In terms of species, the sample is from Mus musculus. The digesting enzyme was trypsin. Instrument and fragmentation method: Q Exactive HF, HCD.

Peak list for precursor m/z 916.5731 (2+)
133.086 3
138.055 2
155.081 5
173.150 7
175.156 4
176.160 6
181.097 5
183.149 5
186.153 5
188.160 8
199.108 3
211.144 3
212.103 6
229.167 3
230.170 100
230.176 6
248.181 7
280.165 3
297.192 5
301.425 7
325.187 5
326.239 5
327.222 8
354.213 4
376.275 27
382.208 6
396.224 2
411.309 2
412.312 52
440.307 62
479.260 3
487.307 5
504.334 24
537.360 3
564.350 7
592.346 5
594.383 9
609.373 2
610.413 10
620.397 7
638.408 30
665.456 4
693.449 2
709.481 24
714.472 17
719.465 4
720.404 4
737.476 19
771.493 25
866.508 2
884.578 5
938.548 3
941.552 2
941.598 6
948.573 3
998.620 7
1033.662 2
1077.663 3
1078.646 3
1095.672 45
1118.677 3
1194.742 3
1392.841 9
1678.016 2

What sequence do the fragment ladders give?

For precursor m/z 916.5731 and charge 2+: neutral mass 1831.132 Da.

y ladder as read from the C-terminus, with water plus a proton (19.018) as the base:
y1 376.275: +357.257 = K(+229.16)
y2 504.334: +128.059 = Q
y4 714.472: +210.138 = possibly L/I + P
y5 771.493: +57.021 = G
y6 884.578: +113.085 = L/I
y7 941.598: +57.020 = G
y8 998.620: +57.022 = G
y9 1095.672: +97.052 = P
y10 1194.742: +99.070 = V
y12 1392.841: +198.099 = possibly P + T
Delta (MH+ - last y): 439.30 = possibly L/I + P, after taking off the terminal +229.16

We read the b series from the N-terminus, starting from a proton (1.007):
b1 327.222: +326.215 = P with the terminal +229.16
b2 440.307: +113.085 = L/I
b3 537.360: +97.053 = P
b4 638.408: +101.048 = T
b5 737.476: +99.068 = V
b? 948.573: +211.097 = possibly N + P
b? 1118.677: +170.104 = possibly A + V, or G + L/I

Together the steps give (+229.16)-PLPTVPGGLG[210.138 Da]QK(+229.16), with each open stretch written as its mass. L is written for L/I.

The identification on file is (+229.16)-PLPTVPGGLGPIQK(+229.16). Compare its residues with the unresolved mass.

210.138: PI, 210.137 by calculation
The whole peptide comes to 1831.134 Da, against 1831.132 measured.

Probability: 0.99
Assignments: whole tag = 230.17; b2 = 440.31; a2 = 412.31; y9 = 1095.67; b4 = 638.41; y1 = 376.28; y5 = 771.49; y2 = 504.33; a5 = 709.48; b5 = 737.48; y4 = 714.47; a4 = 610.41; y12 = 1392.84; b1 = 327.22; b4-H2O = 620.40; y8 = 998.62; internal-PGG = 212.10; y7 = 941.60; internal-PGGLG = 382.21; y6 = 884.58; internal-PT-H2O = 181.10; y2-NH3 = 487.31; internal-PG = 155.08; internal-LP-CO = 183.15; internal-PGGL = 325.19; b5-H2O = 719.47; b8 = 948.57; b3 = 537.36; y9-NH3 = 1078.65; internal-PT = 199.11; b10 = 1118.68; y10 = 1194.74; internal-LP = 211.14; internal-PGGLGP = 479.26; internal-GPIQ = 396.22